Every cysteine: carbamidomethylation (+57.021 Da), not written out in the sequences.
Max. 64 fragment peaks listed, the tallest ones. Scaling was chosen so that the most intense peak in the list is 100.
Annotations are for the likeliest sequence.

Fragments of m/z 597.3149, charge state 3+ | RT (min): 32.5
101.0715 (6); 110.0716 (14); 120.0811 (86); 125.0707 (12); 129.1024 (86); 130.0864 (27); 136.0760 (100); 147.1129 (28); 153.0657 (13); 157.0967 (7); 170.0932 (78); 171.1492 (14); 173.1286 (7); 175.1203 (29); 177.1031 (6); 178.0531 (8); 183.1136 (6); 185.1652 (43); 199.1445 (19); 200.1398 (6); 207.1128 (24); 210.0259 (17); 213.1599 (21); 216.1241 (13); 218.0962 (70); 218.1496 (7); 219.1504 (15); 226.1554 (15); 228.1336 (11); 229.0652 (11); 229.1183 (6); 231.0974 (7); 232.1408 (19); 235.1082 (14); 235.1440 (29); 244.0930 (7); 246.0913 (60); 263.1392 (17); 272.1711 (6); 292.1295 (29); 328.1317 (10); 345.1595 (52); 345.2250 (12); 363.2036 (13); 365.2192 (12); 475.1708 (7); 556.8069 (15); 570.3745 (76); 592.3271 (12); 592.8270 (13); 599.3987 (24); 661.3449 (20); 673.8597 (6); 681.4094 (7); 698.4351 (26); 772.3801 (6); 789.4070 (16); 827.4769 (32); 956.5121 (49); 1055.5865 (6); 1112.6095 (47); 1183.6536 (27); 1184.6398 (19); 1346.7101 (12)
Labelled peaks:
175.1203: y1 +R
232.1408: y2 +G
345.2250: y3 +L
570.3745: y5 +PK
698.4351: y6 +Q
827.4769: y7 +E
956.5121: y8 +E
1055.5865: y9 +V
1112.6095: y10 +G
556.8069: y10(2+)
1183.6536: y11 +A
592.3271: y11(2+)
1346.7101: y12 +Y
673.8597: y12(2+)
246.0913: b2 +NM
345.1595: b3 +V
681.4094: y6-NH3
229.0652: b2-NH3
328.1317: b3-NH3
218.0962: a2
129.1024: GV-CO internal
157.0967: GV internal
171.1492: VV-CO internal
199.1445: VV internal
207.1128: YA-CO internal
226.1554: PK internal
228.1336: AGV internal
229.1183: VE internal
235.1082: YA internal
235.1440: VY-CO internal
263.1392: VY internal
292.1295: YAG internal
101.0715: imm(Q)
136.0760: imm(Y)
592.8270: y11(2+) 13C
Peptide call: NMVVYAGVEEQPKLGR
Certainty: high, 99%
Monoisotopic mass: 1788.9193 Da | Precursor error: +2.0 ppm | Protein: Proteasome activator complex subunit 4 (PSME4, Q14997) | Observed mass: 1788.923 Da | Order taken from the database: N1-M2, P12-K13

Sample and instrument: The biological source of the sample is Homo sapiens. Sample conditions: material: ejaculated spermatozoa. Peptides were produced with trypsin as the protease. Fragmented by HCD.